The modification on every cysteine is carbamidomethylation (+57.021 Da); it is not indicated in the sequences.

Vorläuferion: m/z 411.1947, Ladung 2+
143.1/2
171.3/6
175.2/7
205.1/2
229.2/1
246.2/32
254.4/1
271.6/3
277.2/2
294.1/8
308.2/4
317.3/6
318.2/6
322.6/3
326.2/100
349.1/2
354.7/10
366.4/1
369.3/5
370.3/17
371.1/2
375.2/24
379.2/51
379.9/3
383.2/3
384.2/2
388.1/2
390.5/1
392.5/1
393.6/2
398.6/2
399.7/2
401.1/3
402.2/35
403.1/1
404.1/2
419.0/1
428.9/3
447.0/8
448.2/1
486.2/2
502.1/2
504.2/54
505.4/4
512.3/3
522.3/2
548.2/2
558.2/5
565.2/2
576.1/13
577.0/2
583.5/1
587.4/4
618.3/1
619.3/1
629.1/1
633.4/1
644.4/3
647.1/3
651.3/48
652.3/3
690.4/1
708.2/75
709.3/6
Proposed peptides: {"LGM[Oxidation]EEAR": "high"}
Modifications: oxidation on M3
Intensity explained: 73%
Bonds covered: 6 of 6
Stretches of unproven order: none
What each peak is: {"b2": 171.3, "y1": 175.2, "y2": 246.2, "b3": 318.2, "y5 2+": 326.2, "y6 2+": 354.7, "y3": 375.2, "p-H2O 2+": 402.2, "b4": 447.0, "b4 isotope": 448.2, "y4-H2O": 486.2, "y4": 504.2, "y4 isotope": 505.4, "a5": 548.2, "b5-H2O": 558.2, "b5": 576.1, "b5 isotope": 577.0, "y5": 651.3, "y5 isotope": 652.3, "y6": 708.2, "y6 isotope": 709.3}

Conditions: In terms of species, the sample is from Oryza sativa. Conditions of this sample: material: undifferentiated cultured cells; extract: tryptic digest; fraction: SCX fraction 2. Protease: trypsin. The mass spectrometer used for acquisition was LTQ Orbitrap. Fragment m/z values are accurate only to about 0.5.